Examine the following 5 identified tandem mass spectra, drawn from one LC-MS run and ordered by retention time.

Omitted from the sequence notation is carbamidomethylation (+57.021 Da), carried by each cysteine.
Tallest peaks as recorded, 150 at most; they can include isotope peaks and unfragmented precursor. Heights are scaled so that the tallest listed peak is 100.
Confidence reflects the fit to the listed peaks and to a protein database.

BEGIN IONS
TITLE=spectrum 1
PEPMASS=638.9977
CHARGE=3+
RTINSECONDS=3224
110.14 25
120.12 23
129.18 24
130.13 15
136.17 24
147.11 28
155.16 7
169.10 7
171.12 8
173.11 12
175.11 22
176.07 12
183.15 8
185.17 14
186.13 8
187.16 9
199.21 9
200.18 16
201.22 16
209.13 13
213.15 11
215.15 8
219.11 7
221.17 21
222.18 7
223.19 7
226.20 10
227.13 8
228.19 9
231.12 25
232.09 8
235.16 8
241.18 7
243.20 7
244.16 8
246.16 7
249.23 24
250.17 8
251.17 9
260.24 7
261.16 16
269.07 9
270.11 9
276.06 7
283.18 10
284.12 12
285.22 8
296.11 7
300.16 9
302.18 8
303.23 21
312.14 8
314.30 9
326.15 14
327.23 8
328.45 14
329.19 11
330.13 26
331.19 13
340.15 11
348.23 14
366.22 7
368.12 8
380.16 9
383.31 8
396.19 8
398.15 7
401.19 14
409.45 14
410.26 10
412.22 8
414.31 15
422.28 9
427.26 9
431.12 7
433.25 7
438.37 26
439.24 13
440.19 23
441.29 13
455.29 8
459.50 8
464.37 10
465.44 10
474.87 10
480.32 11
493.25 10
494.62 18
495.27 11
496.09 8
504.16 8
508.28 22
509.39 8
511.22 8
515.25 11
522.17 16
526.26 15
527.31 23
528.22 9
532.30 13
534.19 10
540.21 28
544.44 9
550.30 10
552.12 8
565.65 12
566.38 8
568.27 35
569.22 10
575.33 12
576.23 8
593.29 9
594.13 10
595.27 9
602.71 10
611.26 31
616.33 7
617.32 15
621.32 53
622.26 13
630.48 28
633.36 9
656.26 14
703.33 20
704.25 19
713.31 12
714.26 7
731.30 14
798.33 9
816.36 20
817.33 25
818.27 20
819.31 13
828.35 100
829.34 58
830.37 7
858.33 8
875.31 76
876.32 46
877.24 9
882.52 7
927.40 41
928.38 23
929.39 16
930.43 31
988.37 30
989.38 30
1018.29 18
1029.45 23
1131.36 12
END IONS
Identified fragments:
828.35,b8
875.31,y8
829.34,b8 13C
621.32,y12-H2O^2
876.32,y8 13C
927.40,b9
568.27,y5
988.37,y9
630.48,y12^2
928.38,b9 13C
527.31,b5
440.19,y4
175.11,y1
656.26,b6
731.30,y6
713.31,b7 or y6-H2O
569.22,y5 13C
464.37,b9^2
528.22,b5 13C
544.44,y10^2
396.19,b4-H2O
858.33,y8-NH3
455.29,b9-H2O^2
246.16,y2
366.22,y6^2
Proposed sequence: RVASLEGDVLGSYQHGAR
Match probability: 99%
Elemental formula: C81H131N27O27; Monoisotopic mass: 1913.9708 Da; Precursor neutral mass: 1913.971 Da; Residues whose order the peaks leave open: R1-L5, G7-D8, G11-S12, H15-G16

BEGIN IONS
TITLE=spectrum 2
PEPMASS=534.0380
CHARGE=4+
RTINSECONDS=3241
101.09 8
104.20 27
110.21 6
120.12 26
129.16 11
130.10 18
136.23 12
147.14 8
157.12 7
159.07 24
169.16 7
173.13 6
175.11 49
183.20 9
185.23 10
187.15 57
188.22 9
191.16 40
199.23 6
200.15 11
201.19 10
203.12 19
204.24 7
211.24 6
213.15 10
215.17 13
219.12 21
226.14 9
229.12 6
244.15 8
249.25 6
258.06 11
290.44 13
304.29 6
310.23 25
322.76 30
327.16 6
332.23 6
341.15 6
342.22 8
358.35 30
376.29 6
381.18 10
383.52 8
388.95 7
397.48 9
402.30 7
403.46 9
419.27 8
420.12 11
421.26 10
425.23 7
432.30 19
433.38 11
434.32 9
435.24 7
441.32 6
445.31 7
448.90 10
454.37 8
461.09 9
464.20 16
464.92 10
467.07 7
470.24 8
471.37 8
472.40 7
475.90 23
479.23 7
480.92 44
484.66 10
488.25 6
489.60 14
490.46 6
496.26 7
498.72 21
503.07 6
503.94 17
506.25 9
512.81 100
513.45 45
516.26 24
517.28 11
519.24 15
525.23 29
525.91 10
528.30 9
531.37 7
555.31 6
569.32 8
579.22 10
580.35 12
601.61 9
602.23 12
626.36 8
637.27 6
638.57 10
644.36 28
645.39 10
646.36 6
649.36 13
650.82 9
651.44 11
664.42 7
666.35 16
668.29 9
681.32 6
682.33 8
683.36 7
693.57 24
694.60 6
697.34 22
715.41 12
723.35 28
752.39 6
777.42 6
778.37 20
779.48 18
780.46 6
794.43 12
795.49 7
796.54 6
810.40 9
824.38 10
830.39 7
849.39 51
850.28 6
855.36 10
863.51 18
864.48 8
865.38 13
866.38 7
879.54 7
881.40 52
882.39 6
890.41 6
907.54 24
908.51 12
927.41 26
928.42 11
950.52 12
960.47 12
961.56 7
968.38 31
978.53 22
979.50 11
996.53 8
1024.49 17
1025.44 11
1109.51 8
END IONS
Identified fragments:
512.81,y9^2
175.11,a2
322.76,y5^2
644.36,y5
927.41,y8
697.34,y6-H2O
498.72,b9^2
203.12,b2
1024.49,y9
715.41,y6
928.42,y8 13C
1025.44,y9 13C
645.39,y5 13C
226.14,y2-H2O
996.53,b9
1109.51,b10
569.32,y10^2
244.15,y2
147.14,y1
830.39,y7
752.39,b7-H2O
555.31,b10^2
Proposed sequence: MAQGERPLILPPDAPM[+15.9949]RPK
Match probability: 99%
Elemental formula: C93H157N27O26S2; Monoisotopic mass: 2132.1235 Da; Precursor neutral mass: 2132.123 Da; Residues whose order the peaks leave open: M1-A2, Q3-I9, P15-R17

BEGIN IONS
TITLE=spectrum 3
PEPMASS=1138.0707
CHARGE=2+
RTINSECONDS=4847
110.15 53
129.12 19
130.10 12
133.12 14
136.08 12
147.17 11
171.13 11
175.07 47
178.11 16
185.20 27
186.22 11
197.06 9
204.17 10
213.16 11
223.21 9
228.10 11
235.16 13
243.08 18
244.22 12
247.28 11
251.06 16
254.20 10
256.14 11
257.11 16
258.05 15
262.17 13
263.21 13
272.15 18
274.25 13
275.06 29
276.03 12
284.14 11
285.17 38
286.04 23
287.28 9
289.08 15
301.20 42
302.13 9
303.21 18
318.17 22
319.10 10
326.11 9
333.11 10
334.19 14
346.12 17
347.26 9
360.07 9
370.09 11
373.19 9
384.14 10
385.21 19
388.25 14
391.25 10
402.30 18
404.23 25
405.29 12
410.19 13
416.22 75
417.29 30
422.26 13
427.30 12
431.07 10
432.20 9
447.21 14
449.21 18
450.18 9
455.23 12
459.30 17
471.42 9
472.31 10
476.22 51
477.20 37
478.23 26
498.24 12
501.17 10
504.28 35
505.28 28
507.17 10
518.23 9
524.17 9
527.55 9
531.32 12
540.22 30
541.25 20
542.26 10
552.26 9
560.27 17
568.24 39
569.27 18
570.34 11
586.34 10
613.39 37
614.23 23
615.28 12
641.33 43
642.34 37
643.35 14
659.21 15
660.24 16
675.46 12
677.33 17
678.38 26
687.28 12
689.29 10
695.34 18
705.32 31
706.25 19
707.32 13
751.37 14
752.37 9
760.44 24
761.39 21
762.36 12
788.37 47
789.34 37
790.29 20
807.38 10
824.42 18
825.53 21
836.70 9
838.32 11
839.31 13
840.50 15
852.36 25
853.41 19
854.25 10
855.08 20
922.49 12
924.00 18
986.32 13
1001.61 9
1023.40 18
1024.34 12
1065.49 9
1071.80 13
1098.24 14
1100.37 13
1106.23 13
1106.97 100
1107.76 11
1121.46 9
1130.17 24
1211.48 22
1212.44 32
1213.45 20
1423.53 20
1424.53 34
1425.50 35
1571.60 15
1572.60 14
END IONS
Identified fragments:
416.22,y3
110.15,imm. H
175.07,y1
568.24,b5
285.17,y2-H2O
705.32,b6
540.22,a5
852.36,b7
318.17,b3
1211.48,y10
1423.53,y12
824.42,a7
303.21,y2
569.27,b5 13C
677.33,a6 or y5-NH3
751.37,y6
136.08,imm. Y
531.32,y4
687.28,b6-H2O
171.13,b2
838.32,y7
431.07,b4
Proposed sequence: LGM[+15.9949]LHHFPDLLFSGYDIQR
Match probability: 99%
Elemental formula: C105H155N27O28S; Monoisotopic mass: 2274.1256 Da; Precursor neutral mass: 2274.127 Da; Residues whose order the peaks leave open: L1-G2, P8-D9, L10-F12, G14-Y15

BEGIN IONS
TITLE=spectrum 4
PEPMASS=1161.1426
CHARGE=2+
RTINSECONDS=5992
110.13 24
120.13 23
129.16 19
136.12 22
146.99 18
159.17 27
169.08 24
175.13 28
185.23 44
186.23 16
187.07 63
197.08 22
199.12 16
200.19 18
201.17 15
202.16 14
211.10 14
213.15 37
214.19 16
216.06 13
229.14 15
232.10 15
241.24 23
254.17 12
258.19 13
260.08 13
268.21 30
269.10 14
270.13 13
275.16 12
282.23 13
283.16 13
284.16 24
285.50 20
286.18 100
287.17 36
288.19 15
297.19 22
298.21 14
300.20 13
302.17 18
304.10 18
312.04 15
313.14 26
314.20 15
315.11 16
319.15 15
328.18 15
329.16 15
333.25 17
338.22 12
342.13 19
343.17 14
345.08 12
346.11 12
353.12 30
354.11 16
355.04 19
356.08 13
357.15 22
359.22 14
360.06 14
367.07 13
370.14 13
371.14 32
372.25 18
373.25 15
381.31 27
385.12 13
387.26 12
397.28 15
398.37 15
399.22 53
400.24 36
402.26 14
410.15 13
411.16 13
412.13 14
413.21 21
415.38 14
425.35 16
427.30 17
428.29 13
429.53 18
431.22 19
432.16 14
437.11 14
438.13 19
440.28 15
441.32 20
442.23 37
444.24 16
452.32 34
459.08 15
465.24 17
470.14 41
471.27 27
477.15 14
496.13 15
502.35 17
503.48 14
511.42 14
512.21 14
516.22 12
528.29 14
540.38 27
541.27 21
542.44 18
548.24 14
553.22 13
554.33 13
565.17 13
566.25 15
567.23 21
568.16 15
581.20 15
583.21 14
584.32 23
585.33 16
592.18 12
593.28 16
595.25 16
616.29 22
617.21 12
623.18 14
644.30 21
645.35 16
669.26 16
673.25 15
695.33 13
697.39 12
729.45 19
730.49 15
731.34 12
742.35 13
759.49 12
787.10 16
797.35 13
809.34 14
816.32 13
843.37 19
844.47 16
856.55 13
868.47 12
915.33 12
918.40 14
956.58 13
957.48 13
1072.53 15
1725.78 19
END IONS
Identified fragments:
286.18,b3
187.07,b2
399.22,b4
470.14,b5
442.23,a5
452.32,b5-H2O
371.14,a4
268.21,b3-H2O
159.17,a2
381.31,b4-H2O
169.08,b2-H2O
129.16,y1-H2O
729.45,y7
843.37,y8
146.99,y1
502.35,y4
581.20,b6-NH3
809.34,b8-NH3
258.19,a3
695.33,b7
260.08,y2
956.58,y9
Proposed sequence: SVVLAQPMPDVEVLNGGLEILK
Match probability: 90%
Elemental formula: C104H177N25O32S; Monoisotopic mass: 2320.2712 Da; Precursor neutral mass: 2320.271 Da; Residues whose order the peaks leave open: S1-V2, Q6-P7, M8-V13, G16-L18, E19-I20

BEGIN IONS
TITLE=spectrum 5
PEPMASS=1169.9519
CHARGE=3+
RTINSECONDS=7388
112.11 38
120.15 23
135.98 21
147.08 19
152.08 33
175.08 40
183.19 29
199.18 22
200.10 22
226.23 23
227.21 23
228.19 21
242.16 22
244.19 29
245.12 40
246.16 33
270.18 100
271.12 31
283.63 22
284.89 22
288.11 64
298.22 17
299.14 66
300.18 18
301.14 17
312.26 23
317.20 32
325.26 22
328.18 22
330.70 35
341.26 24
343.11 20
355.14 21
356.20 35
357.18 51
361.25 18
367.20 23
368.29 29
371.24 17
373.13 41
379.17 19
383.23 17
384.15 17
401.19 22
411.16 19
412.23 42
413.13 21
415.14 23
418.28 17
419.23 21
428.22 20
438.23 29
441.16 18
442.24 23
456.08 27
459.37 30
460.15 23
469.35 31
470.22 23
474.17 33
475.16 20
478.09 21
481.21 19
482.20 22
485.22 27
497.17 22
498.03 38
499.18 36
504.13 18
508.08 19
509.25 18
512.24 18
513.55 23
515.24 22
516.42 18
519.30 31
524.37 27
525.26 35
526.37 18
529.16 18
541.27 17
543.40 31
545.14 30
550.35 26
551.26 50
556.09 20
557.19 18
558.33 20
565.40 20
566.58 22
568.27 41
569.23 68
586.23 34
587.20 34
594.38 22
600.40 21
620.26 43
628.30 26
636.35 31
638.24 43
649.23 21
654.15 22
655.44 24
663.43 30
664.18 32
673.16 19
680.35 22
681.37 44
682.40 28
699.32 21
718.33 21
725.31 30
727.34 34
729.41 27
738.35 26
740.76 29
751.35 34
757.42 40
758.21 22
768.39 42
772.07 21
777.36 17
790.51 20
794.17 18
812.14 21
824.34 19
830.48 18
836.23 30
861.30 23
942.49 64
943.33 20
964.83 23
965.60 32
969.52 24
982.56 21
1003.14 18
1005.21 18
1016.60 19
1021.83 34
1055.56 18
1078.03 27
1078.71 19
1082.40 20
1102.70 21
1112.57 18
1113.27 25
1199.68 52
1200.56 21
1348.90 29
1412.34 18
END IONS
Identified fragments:
270.18,b3-H2O
288.11,b3
942.49,y9
1199.68,y12 or y23^2
681.37,b7-H2O or y20^3
620.26,y6
568.27,b6-H2O
757.42,y7
175.08,y1 or b2
586.23,b6
1021.83,y20^2
246.16,y2
317.20,y3
519.30,y5
1348.90,y26^2
1078.03,y21^2
515.24,b5
401.19,b4 or y4-NH3
982.56,b10
699.32,b7
558.33,a6
943.33,y9 13C
147.08,a2
1112.57,y11
1055.56,y10
1005.21,b19^2
418.28,y4
383.23,b4-H2O
Proposed sequence: SSLLNALLGLQNEILTNDVSNVSGLGQHTTTAAR
Match probability: 99%
Elemental formula: C148H251N45O53; Monoisotopic mass: 3506.8329 Da; Precursor neutral mass: 3506.834 Da; Residues whose order the peaks leave open: S1-L3, L4-N5, G9-L10, Q11-E13, L15-V19, S20-S23, G26-Q27, A33-R34

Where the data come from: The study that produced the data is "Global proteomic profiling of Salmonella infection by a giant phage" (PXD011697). Sample species: Salmonella phage SPN3US. Sample conditions: material: cells; medium: M9CA medium with glucose. Digestion protease: trypsin. The data come from Orbitrap Fusion Lumos. The fragment scans are low resolution (about ±0.5 m/z).